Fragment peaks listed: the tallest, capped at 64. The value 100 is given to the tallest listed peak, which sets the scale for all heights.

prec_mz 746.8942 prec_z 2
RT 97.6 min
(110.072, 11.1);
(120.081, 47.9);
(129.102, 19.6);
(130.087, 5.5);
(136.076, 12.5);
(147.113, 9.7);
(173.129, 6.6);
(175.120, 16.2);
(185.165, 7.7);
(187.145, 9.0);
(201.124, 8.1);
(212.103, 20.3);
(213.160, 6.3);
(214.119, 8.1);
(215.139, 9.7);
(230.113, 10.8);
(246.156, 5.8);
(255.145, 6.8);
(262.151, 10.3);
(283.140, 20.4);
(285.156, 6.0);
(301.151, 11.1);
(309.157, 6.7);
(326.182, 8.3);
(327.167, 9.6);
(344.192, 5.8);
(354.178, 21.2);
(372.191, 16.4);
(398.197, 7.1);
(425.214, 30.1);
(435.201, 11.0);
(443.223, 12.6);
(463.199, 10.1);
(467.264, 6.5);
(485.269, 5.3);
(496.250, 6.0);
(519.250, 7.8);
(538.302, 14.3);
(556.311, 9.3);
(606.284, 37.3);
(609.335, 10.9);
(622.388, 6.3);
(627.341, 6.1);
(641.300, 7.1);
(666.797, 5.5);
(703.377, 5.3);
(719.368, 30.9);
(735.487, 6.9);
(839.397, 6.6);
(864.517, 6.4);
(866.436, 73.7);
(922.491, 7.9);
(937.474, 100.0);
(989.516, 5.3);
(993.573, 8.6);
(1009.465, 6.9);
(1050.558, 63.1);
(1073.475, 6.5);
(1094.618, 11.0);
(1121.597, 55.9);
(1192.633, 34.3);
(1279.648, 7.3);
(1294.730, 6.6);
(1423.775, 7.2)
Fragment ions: y1 +R = 175.120, y2 +S = 262.151, y4 +QE = 519.250, y5 +S = 606.284, y6 +L = 719.368, y7 +F = 866.436, y8 +A = 937.474, y9 +L = 1050.558, y10 +A = 1121.597, y11 +A = 1192.633, b3 +AGT = 230.113, b4 +A = 301.151, b5 +A = 372.191, b6 +A = 443.223, b7 +L = 556.311, b8 +A = 627.341, b3-H2O = 212.103, b4-H2O = 283.140, b5-H2O = 354.178, b6-H2O = 425.214, b7-H2O = 538.302, b8-H2O = 609.335, a5 = 344.192, internal-LS-CO = 173.129, internal-LS = 201.124, internal-AAA = 214.119, immonium F = 120.081
Plausible peptides:
1. AGTAAALAFLSQESR (almost certain)
Formula: C64H105N19O22
Monoisotopic mass: 1491.7682 Da
Intensity explained: 70%
Cleavages seen: 11 of 14
Source protein: Nucleoplasmin-3 (NPM3, O75607)
Precursor neutral mass: 1491.774 Da

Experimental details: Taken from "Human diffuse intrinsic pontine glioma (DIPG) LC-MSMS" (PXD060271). The sample was prepared from Homo sapiens. The digest was prepared with trypsin. The measurements used Q Exactive HF as the mass spectrometer and HCD for fragmentation.